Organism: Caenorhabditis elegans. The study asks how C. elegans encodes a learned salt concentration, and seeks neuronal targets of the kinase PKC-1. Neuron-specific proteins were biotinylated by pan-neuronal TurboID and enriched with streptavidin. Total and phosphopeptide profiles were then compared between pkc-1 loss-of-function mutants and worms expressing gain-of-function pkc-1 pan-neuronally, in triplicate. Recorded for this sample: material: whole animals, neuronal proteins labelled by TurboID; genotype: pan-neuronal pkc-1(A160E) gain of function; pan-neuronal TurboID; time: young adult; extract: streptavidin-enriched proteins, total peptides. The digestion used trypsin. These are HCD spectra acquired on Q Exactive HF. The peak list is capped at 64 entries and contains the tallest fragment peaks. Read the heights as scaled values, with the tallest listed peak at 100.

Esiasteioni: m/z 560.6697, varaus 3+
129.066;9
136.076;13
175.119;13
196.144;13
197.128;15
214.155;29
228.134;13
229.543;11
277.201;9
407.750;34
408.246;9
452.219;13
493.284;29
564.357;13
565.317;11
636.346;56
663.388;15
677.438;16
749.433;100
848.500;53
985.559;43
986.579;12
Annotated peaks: y1 (175.119); y3 (452.219); y4 (565.317); y5 (636.346); y6 (749.433); y7 (848.500); y8 (985.559); y8^2 (493.284); y11^2 (663.388); b5-H2O (564.357); b6-H2O (677.438); b7-H2O^2 (407.750); b7-NH3^2 (408.246); a2 (214.155); int(LN) (228.134); imm. Y (136.076)
Interpretation: QLLNILHVIALYNR
Reliability: almost certain
Formula: C78H130N22O19 | Calculated mass: 1678.9883 Da | Cleavages seen: 8 of 13 | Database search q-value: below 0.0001 | Source protein: Alpha-1,4 glucan phosphorylase (pygl-1, Q9N5U1) | Taxon: Caenorhabditis elegans